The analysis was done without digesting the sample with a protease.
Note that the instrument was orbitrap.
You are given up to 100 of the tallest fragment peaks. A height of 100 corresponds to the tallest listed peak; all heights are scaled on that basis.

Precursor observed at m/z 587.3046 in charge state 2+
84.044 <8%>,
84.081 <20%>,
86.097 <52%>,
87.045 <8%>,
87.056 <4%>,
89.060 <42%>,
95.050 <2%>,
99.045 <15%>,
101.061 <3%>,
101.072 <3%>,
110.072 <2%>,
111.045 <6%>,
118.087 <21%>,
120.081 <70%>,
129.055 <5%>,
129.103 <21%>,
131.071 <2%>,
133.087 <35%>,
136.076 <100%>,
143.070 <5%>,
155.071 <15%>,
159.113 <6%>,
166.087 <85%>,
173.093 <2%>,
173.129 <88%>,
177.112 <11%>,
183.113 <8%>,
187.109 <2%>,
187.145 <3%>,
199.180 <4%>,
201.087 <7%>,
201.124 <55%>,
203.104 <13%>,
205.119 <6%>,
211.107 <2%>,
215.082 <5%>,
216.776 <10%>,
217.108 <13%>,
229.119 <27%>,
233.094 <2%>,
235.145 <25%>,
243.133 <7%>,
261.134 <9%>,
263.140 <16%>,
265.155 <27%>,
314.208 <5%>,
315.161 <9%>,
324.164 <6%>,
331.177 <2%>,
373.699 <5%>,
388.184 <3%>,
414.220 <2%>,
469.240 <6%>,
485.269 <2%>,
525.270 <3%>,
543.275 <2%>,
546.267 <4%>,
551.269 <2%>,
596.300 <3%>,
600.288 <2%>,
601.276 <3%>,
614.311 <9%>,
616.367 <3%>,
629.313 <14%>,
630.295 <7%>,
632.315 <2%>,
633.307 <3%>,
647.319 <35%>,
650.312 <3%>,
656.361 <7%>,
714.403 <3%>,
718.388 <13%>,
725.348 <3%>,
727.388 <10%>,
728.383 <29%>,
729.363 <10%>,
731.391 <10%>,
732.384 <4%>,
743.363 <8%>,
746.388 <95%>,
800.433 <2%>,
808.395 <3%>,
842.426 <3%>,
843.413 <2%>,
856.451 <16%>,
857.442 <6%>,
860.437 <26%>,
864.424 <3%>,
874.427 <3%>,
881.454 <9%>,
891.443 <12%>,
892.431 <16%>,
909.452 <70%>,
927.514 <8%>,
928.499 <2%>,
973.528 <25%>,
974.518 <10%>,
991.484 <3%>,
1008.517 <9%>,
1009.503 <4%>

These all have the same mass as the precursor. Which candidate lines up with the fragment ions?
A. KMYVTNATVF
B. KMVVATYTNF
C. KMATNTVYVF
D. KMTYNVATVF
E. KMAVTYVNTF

Answer: C
Ion matches (b and y): 5 for A, 2 for B, 10 for C, 5 for D and 4 for E.

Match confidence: 99%
Fragment ions: 166.087 = y1, 265.155 = y2, 331.177 = b3, 546.267 = b5, 647.319 = b6, 324.164 = b6++, 746.388 = b7, 373.699 = b7++, 909.452 = b8, 1008.517 = b9, 725.348 = y6-NH3, 414.220 = b4-H2O, 629.313 = b6-H2O, 630.295 = b6-NH3, 315.161 = b6-H2O++, 728.383 = b7-H2O, 729.363 = b7-NH3, 891.443 = b8-H2O, 892.431 = b8-NH3, 718.388 = a7, 881.454 = a8, 173.093 = internal AT, 173.129 = internal TV-CO, 183.113 = internal TV-H2O, 201.124 = internal TV, 235.145 = internal VY-CO, 263.140 = internal VY, 388.184 = internal ATNT, 84.081 = imm(K-NH3), 87.056 = imm(N), 120.081 = imm(F), 136.076 = imm(Y)